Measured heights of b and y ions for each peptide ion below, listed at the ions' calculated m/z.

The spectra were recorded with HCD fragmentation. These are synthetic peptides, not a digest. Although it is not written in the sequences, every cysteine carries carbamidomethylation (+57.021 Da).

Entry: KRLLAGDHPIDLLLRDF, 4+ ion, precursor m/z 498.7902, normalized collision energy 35
166.086/0.311 y1
256.189/0.024 b4^2
275.653/0.017 y4^2
281.113/0.019 y2
285.203/0.012 b2
297.843/0.018 b8^3
330.194/0.011 b9^3
332.195/0.042 y5^2
377.732/0.021 b7^2
406.231/0.158 b11^3
437.214/0.226 y3
446.262/0.470 b8^2
494.788/0.076 b9^2
511.371/0.015 b4
550.298/1.000 y4
608.844/0.805 b11^2
619.848/0.017 y10^2
663.382/0.351 y5
665.385/0.296 b12^2
705.872/0.028 y12^2
721.928/0.015 b13^2
741.391/0.045 y13^2
754.457/0.096 b7
776.466/0.105 y6
891.493/0.375 y7
891.516/0.375 b8
1004.578/0.047 y8
1101.630/0.060 y9
1101.653/0.060 b10

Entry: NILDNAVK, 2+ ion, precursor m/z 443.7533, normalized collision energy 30
147.113/0.611 y1
216.134/0.021 y4^2
228.134/0.237 b2
246.181/0.215 y2
317.218/0.094 y3
330.190/0.016 y6^2
341.218/0.075 b3
431.261/0.180 y4
546.288/0.548 y5
659.372/1.000 y6

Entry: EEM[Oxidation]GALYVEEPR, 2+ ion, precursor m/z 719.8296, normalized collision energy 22
175.119/0.011 y1
259.092/0.045 b2
272.172/0.351 y2
401.214/0.254 y3
406.128/0.088 b3
453.240/0.004 y7^2
463.149/0.026 b4
517.269/0.010 y9^2
530.257/0.464 y4
534.186/0.178 b5
590.787/0.340 y10^2
629.325/0.553 y5
647.271/0.166 b6
655.308/0.030 y11^2
792.389/1.000 y6
810.334/0.105 b7
905.473/0.664 y7
909.402/0.072 b8
976.510/0.087 y8
1033.531/0.294 y9
1038.445/0.044 b9
1167.487/0.043 b10
1180.567/0.065 y10

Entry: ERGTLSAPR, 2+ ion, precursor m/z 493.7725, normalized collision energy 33
175.119/0.297 y1
272.172/0.076 y2
286.151/0.094 b2
429.251/1.000 y8^2
430.241/0.204 y4
543.325/0.174 y5
644.336/0.149 b6
701.394/0.357 y7
715.373/0.351 b7